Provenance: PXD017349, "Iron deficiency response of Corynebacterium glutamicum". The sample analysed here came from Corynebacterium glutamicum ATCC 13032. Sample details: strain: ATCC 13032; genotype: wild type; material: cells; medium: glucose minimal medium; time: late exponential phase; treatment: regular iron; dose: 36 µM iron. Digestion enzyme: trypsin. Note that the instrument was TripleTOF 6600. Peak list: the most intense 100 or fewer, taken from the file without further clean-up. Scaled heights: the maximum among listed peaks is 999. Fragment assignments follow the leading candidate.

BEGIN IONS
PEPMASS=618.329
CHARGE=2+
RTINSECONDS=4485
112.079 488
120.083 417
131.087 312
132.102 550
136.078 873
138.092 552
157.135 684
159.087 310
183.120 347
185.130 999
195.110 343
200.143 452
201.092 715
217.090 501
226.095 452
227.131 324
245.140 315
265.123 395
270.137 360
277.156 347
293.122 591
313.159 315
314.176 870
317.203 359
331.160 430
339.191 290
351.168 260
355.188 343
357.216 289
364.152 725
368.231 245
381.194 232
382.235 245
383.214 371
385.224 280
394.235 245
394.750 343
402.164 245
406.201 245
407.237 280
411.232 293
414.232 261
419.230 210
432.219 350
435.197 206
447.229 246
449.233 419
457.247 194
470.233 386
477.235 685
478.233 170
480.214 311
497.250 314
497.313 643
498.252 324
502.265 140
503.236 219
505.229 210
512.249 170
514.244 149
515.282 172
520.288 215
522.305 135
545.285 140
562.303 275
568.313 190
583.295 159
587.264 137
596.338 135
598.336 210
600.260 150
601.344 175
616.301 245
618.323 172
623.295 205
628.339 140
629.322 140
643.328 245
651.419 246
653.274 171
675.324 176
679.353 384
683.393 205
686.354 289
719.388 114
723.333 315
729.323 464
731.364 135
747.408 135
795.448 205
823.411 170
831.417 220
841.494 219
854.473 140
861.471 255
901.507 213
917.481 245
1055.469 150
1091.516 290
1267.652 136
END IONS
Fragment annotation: y_1 132.10 | Y immonium 136.08 | a_2 157.14 | b_2 185.13 | b_3 314.18 | b_4 477.24 | y_6-H2O 628.34 | y_6-NH3 629.32
What it could be:
1) IAEYLASENLI | probable
Modifications: none; Formula: C56H90N12O19; Calculated mass: 1234.6445 Da; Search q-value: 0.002; Organism: Corynebacterium glutamicum; Neutral mass: 1234.643 Da